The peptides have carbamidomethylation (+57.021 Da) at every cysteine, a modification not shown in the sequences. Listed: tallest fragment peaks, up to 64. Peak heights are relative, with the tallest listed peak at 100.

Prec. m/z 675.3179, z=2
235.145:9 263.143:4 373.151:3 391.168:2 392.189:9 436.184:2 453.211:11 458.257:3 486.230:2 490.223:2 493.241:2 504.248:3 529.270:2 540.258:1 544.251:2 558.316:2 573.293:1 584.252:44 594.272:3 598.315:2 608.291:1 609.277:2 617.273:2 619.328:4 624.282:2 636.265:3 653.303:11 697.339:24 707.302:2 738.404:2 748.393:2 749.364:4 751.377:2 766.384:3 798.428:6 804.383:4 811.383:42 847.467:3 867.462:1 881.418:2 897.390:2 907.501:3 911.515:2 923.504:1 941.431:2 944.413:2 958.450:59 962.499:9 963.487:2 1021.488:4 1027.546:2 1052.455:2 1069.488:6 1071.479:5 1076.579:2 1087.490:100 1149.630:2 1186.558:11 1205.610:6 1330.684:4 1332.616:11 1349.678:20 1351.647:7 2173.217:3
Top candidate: YVEFNIMYDR
Probability correct: 0.99
Mods: none
Calculated monoisotopic mass: 1348.6122 Da
Precursor neutral mass: 1348.621 Da
Stretches of unproven order: Y8-R10
Annotated peaks: 235.145 -> a_2; 263.143 -> b_2; 392.189 -> b_3; 436.184 -> y_3-NH3; 453.211 -> y_3; 504.248 -> int EFNI; 544.251 -> y_8^2; 584.252 -> y_4; 636.265 -> b_5-NH3; 653.303 -> b_5; 697.339 -> y_5; 749.364 -> b_6-NH3; 766.384 -> b_6; 811.383 -> y_6; 941.431 -> y_7-NH3; 958.450 -> y_7; 1069.488 -> y_8-H2O; 1087.490 -> y_8; 1186.558 -> y_9

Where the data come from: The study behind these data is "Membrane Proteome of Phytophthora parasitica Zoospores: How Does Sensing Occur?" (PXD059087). The sample was obtained from Phytophthora nicotianae. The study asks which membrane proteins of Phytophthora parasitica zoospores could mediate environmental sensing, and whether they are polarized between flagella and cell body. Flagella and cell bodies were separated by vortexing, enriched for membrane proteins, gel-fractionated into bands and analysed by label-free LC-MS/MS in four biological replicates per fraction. Experimental condition: material: zoospore flagella membrane fraction; time: zoospore stage; medium: V8 liquid medium, then 2% water agar for 7 days, zoospores released in water; extract: membrane-enriched (Mem-PER), SDS-PAGE gel band in-gel tryptic digest. Digestion: trypsin. The instrument was timsTOF Pro.